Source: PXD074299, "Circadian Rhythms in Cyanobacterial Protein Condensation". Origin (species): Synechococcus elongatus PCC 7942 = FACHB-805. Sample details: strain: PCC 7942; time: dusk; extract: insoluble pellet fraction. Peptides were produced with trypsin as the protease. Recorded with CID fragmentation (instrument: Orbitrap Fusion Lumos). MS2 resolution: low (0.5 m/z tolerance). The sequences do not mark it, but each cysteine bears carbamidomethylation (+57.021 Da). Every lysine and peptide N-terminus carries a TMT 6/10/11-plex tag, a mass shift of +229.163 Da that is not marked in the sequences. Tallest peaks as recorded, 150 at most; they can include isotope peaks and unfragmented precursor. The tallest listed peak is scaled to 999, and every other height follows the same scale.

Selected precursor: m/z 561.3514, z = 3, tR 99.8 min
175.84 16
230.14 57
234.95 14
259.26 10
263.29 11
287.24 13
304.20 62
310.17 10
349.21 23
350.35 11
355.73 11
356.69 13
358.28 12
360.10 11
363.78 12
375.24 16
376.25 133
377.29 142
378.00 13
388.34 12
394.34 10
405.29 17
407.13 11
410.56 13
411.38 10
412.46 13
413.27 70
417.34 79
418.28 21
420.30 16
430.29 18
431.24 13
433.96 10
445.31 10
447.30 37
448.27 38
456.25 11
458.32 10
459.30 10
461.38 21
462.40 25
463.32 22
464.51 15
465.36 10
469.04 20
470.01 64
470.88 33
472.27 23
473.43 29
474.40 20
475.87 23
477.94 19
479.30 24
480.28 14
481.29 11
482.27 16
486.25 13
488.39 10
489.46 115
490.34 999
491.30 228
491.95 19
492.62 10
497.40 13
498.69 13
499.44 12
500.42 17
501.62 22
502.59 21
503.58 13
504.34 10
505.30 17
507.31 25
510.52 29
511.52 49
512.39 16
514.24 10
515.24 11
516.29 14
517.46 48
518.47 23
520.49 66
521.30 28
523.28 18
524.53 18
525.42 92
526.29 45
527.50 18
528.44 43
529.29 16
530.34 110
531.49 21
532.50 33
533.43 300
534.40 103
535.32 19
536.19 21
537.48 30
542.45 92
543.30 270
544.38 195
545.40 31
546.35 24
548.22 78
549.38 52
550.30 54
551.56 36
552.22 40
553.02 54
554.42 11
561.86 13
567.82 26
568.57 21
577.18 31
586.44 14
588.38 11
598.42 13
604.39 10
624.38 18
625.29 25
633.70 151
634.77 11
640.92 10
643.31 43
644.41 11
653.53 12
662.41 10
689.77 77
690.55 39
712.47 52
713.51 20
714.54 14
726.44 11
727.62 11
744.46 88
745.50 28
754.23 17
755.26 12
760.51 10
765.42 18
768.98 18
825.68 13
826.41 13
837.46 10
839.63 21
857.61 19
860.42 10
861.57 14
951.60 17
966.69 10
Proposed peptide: SLPANLLTLILER, 90%
PTMs: only the fixed ones | Formula: C74[13C]4H137N18[15N]O21 | Calculated mass: 1681.0341 Da | Precursor mass error: -1.0 ppm | Bonds covered: 7 of 12 | Protein: 3-dehydroquinate synthase (aroB, Q5N3D4) | Order not shown by the fragments: S1-A4, E12-R13
Matched peaks: [(304.20, "y2+"), (417.34, "y3+"), (530.34, "y4+"), (643.31, "y5+"), (744.46, "y6+"), (543.30, "y9++"), (712.47, "b5+"), (633.70, "b10++"), (418.28, "y3+ isotope"), (531.49, "y4+ isotope"), (644.41, "y5+ isotope"), (713.51, "b5+ isotope")]